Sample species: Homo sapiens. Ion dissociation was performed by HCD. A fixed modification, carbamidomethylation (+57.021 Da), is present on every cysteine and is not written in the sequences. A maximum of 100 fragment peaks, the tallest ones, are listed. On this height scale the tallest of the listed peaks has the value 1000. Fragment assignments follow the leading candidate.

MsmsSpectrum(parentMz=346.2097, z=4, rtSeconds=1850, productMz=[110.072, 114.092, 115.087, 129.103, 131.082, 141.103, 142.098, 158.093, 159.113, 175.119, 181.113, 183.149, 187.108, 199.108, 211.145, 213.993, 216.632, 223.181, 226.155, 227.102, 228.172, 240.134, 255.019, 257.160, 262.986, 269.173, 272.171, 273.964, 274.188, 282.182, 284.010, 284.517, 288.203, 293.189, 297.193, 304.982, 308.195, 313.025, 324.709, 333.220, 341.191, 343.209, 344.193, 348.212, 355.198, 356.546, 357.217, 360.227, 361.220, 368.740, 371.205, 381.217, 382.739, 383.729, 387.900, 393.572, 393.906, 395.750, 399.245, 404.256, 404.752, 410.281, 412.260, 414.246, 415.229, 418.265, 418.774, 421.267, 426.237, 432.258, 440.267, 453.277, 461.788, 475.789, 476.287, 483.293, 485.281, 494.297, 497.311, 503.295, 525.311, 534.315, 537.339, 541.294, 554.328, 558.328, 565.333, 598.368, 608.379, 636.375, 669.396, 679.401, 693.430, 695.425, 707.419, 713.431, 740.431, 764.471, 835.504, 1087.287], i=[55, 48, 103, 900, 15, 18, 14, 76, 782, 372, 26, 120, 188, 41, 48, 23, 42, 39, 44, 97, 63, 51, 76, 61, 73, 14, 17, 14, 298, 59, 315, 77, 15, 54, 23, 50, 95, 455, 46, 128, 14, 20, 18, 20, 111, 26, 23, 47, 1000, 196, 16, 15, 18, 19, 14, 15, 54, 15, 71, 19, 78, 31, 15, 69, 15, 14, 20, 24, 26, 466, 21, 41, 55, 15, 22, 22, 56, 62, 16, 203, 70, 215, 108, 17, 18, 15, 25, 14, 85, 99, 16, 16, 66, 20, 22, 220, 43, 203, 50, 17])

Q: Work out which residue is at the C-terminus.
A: Arginine (R).

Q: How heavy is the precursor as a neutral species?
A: Using (m/z − 1.00728) × 4, the mass is 1380.810 Da.

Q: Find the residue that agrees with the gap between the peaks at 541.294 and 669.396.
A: Delta = 128.102; match: lysine (K) (residue mass 128.095).

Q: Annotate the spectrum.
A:
y3	361.22
a2	159.11
y4	432.26
y1	175.12
y2	274.19
y7	713.43
y10^2	534.32
y5	503.30
b2	187.11
internal PL-CO	183.15
internal KPE	355.20
internal PEKPLA	636.38
internal PE	227.10
y1-NH3	158.09
y11^3	399.25
y10-H2O^2	525.31
y4-H2O	414.25
internal VK	228.17
y2-NH3	257.16
internal PLA	282.18
y5-H2O	485.28
internal PL	211.15
internal KP	226.16
y4^2	216.63
internal PE-CO	199.11
y3^2	181.11
y10^3	356.55
internal PEKPL	565.33
y8^2	421.27
b3-H2O	297.19
y7^2	357.22
internal KPEK	483.29
b8^2	440.27
y3-H2O	343.21
y7-H2O^2	348.21
y7-H2O	695.43
b7^2	383.73
y3-NH3	344.19
b5	541.29
b6	669.40
b4	412.26
b9^2	475.79
y4-NH3	415.23
y11^2	598.37

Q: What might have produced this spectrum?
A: SVKPEKPLAASVR
Match confidence: almost certain, 99%